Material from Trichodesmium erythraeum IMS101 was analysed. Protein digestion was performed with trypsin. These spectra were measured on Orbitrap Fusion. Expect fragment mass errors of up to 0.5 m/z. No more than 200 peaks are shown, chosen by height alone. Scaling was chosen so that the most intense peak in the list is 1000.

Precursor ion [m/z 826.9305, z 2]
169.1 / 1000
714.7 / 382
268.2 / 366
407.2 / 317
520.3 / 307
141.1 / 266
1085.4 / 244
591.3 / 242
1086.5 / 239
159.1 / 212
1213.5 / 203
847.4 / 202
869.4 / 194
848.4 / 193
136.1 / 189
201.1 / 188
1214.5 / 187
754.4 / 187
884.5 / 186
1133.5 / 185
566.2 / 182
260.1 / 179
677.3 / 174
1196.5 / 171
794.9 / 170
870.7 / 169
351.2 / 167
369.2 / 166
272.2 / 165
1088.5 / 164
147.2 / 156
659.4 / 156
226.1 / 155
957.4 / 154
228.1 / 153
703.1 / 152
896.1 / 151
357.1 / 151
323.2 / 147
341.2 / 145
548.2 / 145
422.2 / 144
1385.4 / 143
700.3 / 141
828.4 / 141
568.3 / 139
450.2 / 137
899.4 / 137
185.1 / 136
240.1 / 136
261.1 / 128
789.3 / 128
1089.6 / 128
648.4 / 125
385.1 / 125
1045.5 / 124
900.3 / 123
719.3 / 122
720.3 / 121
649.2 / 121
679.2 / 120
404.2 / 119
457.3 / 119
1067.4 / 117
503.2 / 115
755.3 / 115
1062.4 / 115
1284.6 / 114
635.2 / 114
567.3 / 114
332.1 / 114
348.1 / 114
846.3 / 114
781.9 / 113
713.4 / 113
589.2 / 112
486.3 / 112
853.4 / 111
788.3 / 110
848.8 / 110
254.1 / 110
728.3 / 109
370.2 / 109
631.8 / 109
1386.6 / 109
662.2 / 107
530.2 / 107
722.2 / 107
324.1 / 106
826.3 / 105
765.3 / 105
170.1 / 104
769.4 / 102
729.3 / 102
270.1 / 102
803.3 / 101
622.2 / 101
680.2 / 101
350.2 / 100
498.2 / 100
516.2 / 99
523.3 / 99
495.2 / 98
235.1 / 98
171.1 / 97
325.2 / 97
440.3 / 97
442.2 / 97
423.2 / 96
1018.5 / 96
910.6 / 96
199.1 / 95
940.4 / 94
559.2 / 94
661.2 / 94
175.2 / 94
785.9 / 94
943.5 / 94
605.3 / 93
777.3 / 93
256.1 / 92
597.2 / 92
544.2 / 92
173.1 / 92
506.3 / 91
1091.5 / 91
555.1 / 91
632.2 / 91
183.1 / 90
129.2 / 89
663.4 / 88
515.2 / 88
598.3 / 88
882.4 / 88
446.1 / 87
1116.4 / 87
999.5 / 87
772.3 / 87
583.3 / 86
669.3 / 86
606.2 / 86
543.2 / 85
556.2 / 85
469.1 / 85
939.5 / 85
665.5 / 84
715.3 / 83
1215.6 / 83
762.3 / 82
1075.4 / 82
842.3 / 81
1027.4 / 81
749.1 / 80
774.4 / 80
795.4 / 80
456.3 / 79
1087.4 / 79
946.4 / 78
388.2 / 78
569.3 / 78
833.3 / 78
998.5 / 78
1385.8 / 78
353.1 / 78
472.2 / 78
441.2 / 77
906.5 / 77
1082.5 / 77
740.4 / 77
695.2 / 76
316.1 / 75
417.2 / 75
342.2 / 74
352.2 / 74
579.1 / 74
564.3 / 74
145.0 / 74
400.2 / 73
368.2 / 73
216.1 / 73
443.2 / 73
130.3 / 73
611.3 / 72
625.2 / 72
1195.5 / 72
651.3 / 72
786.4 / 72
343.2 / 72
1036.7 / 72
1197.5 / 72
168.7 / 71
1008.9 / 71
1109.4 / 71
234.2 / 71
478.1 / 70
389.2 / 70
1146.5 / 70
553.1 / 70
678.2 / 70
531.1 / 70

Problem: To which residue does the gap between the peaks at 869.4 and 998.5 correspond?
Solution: The distance between the peaks is 129.1, which fits the residue mass of glutamate (E), 129.0.

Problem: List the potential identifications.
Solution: PAVTAQSEDYALFIK
Probability correct: 99%

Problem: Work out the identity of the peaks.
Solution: 147.2 = y_1+, 260.1 = y_2+, 407.2 = y_3+, 520.3 = y_4+, 591.3 = y_5+, 754.4 = y_6+, 869.4 = y_7+, 998.5 = y_8+, 1085.4 = y_9+, 1213.5 = y_10+, 1284.6 = y_11+, 1385.8 = y_12+, 169.1 = b_2+, 268.2 = b_3+, 369.2 = b_4+, 440.3 = b_5+, 568.3 = b_6+, 899.4 = b_9+, 1062.4 = b_10+, 1133.5 = b_11+, 351.2 = b_4-H2O+, 422.2 = b_5-H2O+, 1116.4 = b_11-NH3+, 141.1 = a_2+, 240.1 = a_3+, 341.2 = a_4+, 136.1 = imm. Y, 755.3 = y_6+ 13C, 1214.5 = y_10+ 13C

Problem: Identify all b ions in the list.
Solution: b2, b3, b4, b5, b6, b9, b10 and b11.